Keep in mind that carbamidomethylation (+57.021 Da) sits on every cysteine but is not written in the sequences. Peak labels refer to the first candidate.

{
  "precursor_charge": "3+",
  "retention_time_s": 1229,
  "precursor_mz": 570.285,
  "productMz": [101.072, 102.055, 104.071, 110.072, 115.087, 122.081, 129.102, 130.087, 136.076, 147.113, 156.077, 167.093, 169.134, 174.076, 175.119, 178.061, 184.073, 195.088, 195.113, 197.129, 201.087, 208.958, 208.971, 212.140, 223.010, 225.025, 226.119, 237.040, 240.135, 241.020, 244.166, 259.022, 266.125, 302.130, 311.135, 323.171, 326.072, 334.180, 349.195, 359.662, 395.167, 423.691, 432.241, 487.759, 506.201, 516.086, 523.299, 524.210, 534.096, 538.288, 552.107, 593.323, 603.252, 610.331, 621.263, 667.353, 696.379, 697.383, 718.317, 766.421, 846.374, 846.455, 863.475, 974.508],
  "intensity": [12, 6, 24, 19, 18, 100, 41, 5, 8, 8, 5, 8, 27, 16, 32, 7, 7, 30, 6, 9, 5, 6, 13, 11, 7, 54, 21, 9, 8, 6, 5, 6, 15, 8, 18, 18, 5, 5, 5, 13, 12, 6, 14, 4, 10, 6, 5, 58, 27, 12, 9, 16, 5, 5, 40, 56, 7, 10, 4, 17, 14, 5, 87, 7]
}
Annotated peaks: 101.072: imm Q, 102.055: imm E, 110.072: imm H, 136.076: imm Y, 167.093: a2, 169.134: int PV-CO, 175.119: y1, 195.088: b2, 195.113: int PP, 197.129: int PV, 201.087: int AE, 226.119: int PQ, 266.125: b3, 302.130: b6-H2O^2, 311.135: b6^2, 323.171: int PPQ, 334.180: y6^2, 359.662: b7^2, 395.167: b4, 423.691: b8^2, 432.241: y8^2, 487.759: y9-NH3^2, 506.201: b5-H2O, 523.299: y4, 524.210: b5, 593.323: y11^2, 603.252: b6-H2O, 610.331: y5, 621.263: b6, 667.353: y6, 718.317: b7, 766.421: y7, 846.374: b8, 846.455: y8-NH3, 863.475: y8, 974.508: y9-NH3
Plausible peptides:
1) GHAEEPPQPVGSGYKR (confident)
Formula: C74H113N23O24 | Calculated mass: 1707.8329 Da | Backbone bonds with an ion: 12 of 15 | Order taken from the database: G1-H2, G13-K15

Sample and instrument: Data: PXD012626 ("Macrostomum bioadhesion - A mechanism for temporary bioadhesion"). organism=Macrostomum lignano. Sample details: strain: DV1. Enzyme: trypsin. The spectra come from Q Exactive, and fragmentation was by HCD.